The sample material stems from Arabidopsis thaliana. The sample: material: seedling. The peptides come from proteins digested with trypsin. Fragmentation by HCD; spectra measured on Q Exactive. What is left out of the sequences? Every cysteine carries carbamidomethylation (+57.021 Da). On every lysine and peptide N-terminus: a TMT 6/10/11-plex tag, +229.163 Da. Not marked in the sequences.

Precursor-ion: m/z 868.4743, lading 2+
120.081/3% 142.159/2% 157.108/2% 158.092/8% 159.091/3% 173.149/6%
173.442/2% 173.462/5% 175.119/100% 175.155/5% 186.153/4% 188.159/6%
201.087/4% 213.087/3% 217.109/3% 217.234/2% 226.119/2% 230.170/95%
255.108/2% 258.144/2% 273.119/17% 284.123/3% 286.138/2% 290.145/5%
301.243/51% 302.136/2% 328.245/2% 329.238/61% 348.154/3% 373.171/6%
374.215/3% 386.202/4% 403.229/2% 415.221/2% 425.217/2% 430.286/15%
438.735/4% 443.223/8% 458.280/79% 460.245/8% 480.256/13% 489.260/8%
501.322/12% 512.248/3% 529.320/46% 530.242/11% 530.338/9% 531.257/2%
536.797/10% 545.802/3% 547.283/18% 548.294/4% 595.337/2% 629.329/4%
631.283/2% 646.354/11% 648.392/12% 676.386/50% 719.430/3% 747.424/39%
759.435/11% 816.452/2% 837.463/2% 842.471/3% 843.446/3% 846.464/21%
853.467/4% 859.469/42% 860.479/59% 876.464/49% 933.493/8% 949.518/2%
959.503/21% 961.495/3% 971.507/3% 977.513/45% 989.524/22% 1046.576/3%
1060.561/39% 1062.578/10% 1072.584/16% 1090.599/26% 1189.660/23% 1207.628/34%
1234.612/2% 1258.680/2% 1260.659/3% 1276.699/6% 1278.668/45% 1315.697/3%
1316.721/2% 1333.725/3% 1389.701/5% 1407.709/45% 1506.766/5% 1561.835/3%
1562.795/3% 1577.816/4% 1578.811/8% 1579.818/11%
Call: VEAFAETLVSGLDR (firm)
Modifications: only the fixed ones
Chemical formula: C74[13C]4H127N18[15N]O25
Theoretical neutral mass: 1734.9355 Da
Error: -0.8 ppm
Backbone bonds with an ion: 13 of 13
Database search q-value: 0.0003
Protein: PsbP domain-containing protein 3, chloroplastic (PPD3, Q9S720)
Protein's organism: Arabidopsis thaliana
Observed mass: 1734.934 Da
Stretches of unproven order: none
Explained peaks: y1+ at 175.12 | whole tag at 230.17 | b2+ at 458.28 | b1+ at 329.24 | y8+ at 860.48 | a1+ at 301.24 | b4+ at 676.39 | b6+ at 876.46 | b3+ at 529.32 | y12+ at 1278.67 | b7+ at 977.51 | y13+ at 1407.71 | prec-H2O++ at 859.47 | y10+ at 1060.56 | b5+ at 747.42 | y11+ at 1207.63 | b8+ at 1090.60 | b9+ at 1189.66 | y9+ at 989.52 | b7-H2O+ at 959.50 | y5+ at 547.28 | y2-NH3+ at 273.12 | b8-H2O+ at 1072.58 | a2+ at 430.29 | a3+ at 501.32 | a4+ at 648.39 | y7+ at 759.44 | y6+ at 646.35 | y4-NH3+ at 443.22 | y1-NH3+ at 158.09 | b10+ at 1276.70 | int SGLD at 373.17 | y2+ at 290.15 | y13-H2O+ at 1389.70 | y3-NH3+ at 386.20 | y6-NH3+ at 629.33 | int EA at 201.09 | y12-H2O+ at 1260.66 | b11-H2O+ at 1315.70 | y9-H2O+ at 971.51 | y8-H2O+ at 842.47 | b13+ at 1561.84 | b11+ at 1333.73 | int EAF at 348.15 | immonium F at 120.08 | int AET-H2O at 284.12 | a5+ at 719.43 | int SGL at 258.14 | y1-H2O+ at 157.11 | y3+ at 403.23 | b10-H2O+ at 1258.68 | int AETL at 415.22 | int AET at 302.14 | a7+ at 949.52 | int GLD at 286.14